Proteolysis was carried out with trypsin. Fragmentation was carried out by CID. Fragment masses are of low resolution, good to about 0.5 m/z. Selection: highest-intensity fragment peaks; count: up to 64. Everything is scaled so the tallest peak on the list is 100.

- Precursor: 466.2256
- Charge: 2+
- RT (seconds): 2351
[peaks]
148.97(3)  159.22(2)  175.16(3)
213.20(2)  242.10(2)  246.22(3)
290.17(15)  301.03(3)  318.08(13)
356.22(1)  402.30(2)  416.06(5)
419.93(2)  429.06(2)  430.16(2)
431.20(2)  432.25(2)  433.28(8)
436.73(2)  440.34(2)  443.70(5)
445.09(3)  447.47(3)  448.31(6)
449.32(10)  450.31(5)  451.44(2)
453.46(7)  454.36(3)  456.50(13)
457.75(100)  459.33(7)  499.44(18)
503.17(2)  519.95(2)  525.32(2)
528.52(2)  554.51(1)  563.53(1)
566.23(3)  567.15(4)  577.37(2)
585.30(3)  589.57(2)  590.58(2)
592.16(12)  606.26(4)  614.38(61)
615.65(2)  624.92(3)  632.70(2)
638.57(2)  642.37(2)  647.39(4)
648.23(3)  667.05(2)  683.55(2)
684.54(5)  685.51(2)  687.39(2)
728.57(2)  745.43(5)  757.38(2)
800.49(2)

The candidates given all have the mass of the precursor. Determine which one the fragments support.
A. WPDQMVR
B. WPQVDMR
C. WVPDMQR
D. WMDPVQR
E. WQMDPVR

D fits best.

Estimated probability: 95%
Annotated peaks:
  175.16 y1+
  290.17 a2+
  318.08 b2+
  433.28 b3+
  499.44 y4+
  614.38 y5+
  745.43 y6+
  757.38 b6+